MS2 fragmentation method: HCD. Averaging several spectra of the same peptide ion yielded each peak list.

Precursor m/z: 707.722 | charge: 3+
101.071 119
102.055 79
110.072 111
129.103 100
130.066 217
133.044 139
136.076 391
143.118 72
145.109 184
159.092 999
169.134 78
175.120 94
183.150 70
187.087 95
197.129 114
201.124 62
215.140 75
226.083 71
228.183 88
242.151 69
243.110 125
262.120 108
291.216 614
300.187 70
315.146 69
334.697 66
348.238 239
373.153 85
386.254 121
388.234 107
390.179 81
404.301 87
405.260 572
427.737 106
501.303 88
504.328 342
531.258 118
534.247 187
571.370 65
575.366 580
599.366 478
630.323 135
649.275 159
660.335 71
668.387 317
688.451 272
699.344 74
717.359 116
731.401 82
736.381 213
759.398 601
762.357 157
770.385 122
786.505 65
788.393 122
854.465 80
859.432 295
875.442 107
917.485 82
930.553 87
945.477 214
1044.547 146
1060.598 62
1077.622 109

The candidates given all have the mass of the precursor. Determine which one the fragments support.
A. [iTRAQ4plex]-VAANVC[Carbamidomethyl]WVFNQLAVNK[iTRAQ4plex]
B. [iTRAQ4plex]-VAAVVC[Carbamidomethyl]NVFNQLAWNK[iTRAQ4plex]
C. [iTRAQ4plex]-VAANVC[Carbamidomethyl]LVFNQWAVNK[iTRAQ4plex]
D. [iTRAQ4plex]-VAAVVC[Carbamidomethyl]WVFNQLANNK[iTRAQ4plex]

[iTRAQ4plex]-VAANVC[Carbamidomethyl]WVFNQLAVNK[iTRAQ4plex], labeled A. b and y ion matches: 12 for A, 4 for B, 7 for C and 3 for D.

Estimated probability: 99%
What each peak is: imm(Q) = 101.07 | imm(C(cam)) = 133.04 | cleaved tag = 145.11 | imm(W) = 159.09 | internal QL = 242.15 | internal NQ = 243.11 | internal FN = 262.12 | y1 = 291.22 | b3 = 386.25 | y2-NH3 = 388.23 | internal FNQ = 390.18 | y2 = 405.26 | y3 = 504.33 | a5 = 571.37 | y4 = 575.37 | b5 = 599.37 | y5 = 688.45 | a6 = 731.40 | b6 = 759.40 | a7 = 917.49 | y7 = 930.55 | b7 = 945.48 | b8 = 1044.55 | y8-NH3 = 1060.60 | y8 = 1077.62